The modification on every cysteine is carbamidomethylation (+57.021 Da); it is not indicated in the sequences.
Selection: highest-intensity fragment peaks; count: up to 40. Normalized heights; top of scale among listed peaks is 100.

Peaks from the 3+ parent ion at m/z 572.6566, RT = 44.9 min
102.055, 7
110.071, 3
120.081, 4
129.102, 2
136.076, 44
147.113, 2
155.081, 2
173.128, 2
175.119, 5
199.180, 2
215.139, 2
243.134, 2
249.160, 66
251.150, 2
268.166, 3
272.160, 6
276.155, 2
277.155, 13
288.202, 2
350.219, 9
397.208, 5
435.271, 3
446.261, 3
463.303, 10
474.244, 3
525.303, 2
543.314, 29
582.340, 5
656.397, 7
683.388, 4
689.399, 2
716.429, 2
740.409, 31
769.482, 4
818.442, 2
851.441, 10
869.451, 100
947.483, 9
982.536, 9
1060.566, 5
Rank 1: LVHIPEEELLPGLEK (confidence 99%)
Modified residues: none
Chemical formula: C79H130N18O24
Precursor error: -1.5 ppm
Share of listed intensity explained: 27%
Bond coverage: 10 of 14
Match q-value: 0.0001
Ion assignments:
147.11 y1
276.16 y2
446.26 y4
543.31 y5
272.16 y5^2
656.40 y6
769.48 y7
350.22 b3
463.30 b4
689.40 b6
818.44 b7
947.48 b8
474.24 b8^2
1060.57 b9
129.10 y1-18
525.30 y5-18
268.17 int LPG
397.21 int PGLE
102.06 immonium E
110.07 immonium H
Likely also present: YIEGTFFLR (2+, m/z 573.30): y1 175.12, b2 277.16, y2 288.20, y3 435.27, y4 582.34, y5 683.39, y6 740.41, y7 869.45, y8 982.54

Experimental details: The protein sample was treated with trypsin for digestion. The instrument in this experiment was Orbitrap Exploris 480; ions were fragmented by HCD.